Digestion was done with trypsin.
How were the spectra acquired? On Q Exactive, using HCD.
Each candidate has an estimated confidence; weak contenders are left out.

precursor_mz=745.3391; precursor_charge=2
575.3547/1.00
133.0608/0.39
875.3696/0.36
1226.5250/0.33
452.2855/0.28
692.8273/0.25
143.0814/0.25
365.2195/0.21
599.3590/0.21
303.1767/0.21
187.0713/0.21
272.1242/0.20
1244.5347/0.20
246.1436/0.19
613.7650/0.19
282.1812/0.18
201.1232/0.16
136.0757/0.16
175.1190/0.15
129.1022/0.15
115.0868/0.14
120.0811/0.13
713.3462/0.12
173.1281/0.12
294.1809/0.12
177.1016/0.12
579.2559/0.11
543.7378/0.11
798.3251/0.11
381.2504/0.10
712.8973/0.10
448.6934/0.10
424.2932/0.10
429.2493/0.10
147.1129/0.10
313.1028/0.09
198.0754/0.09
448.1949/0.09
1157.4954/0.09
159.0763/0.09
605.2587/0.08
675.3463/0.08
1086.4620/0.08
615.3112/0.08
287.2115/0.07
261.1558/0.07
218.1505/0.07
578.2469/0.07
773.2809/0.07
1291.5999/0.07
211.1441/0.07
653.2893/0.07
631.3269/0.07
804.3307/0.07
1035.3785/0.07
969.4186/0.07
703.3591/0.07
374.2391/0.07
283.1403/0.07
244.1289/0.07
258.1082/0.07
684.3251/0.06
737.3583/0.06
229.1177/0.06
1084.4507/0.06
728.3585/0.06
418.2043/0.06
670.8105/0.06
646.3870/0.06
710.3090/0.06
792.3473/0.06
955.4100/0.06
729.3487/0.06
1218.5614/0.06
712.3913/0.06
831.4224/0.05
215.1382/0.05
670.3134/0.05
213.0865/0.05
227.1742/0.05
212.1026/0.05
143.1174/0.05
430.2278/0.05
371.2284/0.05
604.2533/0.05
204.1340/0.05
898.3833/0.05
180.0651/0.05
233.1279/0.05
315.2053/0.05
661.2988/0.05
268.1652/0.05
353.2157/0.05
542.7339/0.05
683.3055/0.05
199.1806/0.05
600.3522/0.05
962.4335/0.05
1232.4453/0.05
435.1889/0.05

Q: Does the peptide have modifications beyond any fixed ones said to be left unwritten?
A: None.

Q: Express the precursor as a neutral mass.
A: A neutral mass of 1488.664 Da follows from (m/z − 1.00728) × 2.

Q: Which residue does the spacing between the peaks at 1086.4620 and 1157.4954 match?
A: The distance between the peaks is 71.0334, which fits the residue mass of alanine (A), 71.0371.

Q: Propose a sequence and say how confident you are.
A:
1) AAEYMTHAPNASIN (99%)

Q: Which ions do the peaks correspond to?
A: 115.0868: a2, 133.0608: y1, 136.0757: imm(Y), 143.0814: b2, 229.1177: y2-17, 244.1289: a3, 246.1436: y2, 272.1242: b3, 283.1403: int APN, 435.1889: b4, 543.7378: b10^2+, 579.2559: b11^2+, 613.7650: b12-18^2+, 615.3112: y6, 670.3134: b13-18^2+, 670.8105: b13-17^2+, 804.3307: b7, 875.3696: b8, 1086.4620: b10, 1157.4954: b11, 1218.5614: y11, 1226.5250: b12-18, 1244.5347: b12

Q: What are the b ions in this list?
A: b2, b3, b4, b7, b8, b10, b11 and b12.

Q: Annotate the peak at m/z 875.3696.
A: It is b8 at m/z 875.3696: the first 8 residues (AAEYMTHA), charge 1+.

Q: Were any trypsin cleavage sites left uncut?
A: Zero.